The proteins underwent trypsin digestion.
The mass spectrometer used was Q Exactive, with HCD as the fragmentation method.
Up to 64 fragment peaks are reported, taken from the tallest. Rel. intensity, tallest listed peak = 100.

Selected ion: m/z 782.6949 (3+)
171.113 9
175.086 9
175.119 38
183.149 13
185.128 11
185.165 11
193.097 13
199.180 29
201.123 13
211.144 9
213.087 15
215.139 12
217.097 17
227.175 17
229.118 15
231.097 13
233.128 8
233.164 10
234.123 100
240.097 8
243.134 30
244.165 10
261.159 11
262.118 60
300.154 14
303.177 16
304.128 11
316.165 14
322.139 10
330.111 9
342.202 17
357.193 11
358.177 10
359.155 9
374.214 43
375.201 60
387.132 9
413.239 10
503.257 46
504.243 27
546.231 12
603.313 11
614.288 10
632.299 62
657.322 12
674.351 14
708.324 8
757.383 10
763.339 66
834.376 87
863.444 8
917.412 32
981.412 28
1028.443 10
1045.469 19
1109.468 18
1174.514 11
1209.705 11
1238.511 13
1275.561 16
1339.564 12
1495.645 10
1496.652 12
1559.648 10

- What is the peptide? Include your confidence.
  NFLEVALGYTEQM(ox)AMEEAQR - 0.99

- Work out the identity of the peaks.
  234.123 [a2], 834.376 [y7], 763.339 [y6], 632.299 [y5], 262.118 [b2], 375.201 [b3], 503.257 [y4], 374.214 [y3], 175.119 [y1], 917.412 [y8-CH4SO], 243.134 [int LE], 981.412 [y8], 504.243 [b4], 1045.469 [y9-CH4SO], 1109.468 [y9], 342.202 [int LEV], 1275.561 [y11-CH4SO], 303.177 [y2], 229.118 [int EV], 213.087 [int TE-H2O], 300.154 [int EVA], 674.351 [b6], 201.123 [int EV-CO], 1238.511 [y10], 231.097 [int TE], 546.231 [y9-H2O++], 215.139 [int LE-CO], 1339.564 [y11], 657.322 [b6-NH3], 1496.652 [y13-CH4SO isotope], 603.313 [b5], 185.128 [int AL], 357.193 [b3-H2O], 261.159 [int FL], 1174.514 [y10-CH4SO], 304.128 [int GYT-H2O], 413.239 [int LEVA], 1559.648 [y13], 358.177 [b3-NH3], 322.139 [int GYT], 1495.645 [y13-CH4SO], 233.164 [int FL-CO], 614.288 [y5-H2O], 171.113 [int VA], 359.155 [int TEQ]

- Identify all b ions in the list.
  b2, b3, b4, b5 and b6.

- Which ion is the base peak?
  The ion a2 gives the peak at m/z 234.123; it corresponds to the first 2 residues (NF), charge 1+, minus CO.

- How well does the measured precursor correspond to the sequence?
  The theoretical m/z is 782.6962, which gives an error of -1.7 ppm.

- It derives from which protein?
  Glutamate synthase (NADPH), homotetrameric (Cthe_0372, A3DCD1, Acetivibrio thermocellus), residues 22 to 41.